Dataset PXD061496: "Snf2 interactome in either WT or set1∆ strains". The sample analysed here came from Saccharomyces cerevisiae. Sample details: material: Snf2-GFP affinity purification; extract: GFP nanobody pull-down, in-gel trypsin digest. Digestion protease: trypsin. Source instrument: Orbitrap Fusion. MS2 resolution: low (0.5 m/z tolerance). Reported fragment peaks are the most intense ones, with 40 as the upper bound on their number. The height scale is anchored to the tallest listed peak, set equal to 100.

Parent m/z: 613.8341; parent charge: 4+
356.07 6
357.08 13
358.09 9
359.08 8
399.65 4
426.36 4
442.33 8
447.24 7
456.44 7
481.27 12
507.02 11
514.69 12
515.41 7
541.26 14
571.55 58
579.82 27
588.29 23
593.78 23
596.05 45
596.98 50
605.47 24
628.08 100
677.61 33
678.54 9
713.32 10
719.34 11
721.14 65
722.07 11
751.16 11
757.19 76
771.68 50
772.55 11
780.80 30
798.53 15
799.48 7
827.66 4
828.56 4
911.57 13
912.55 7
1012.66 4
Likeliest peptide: IALQDKEITSVLSNLHE[Carbamidomethyl]SNKR
Confidence: 30%
Close rivals: IALQDKEITSVLSNLH[Carbamidomethyl]ESNKR [25%]; IALQDKEITSVLSNLHESNK[Carbamidomethyl]R [15%]; anything else [30%]
Same sequence; the site is what is uncertain.
Interpreted peaks under the best match: 399.65 (b7++), 426.36 (b4), 456.44 (b8++), 481.27 (y12+++), 507.02 (b9++), 514.69 (y13+++), 541.26 (b5), 571.55 (y9++), 628.08 (y10++), 677.61 (y11++), 719.34 (y18+++), 721.14 (y12++), 757.19 (b14++), 771.68 (y13++), 780.80 (y20+++), 798.53 (b7), 799.48 (b7 M+1), 911.57 (b8), 912.55 (b8 M+1), 1012.66 (b9)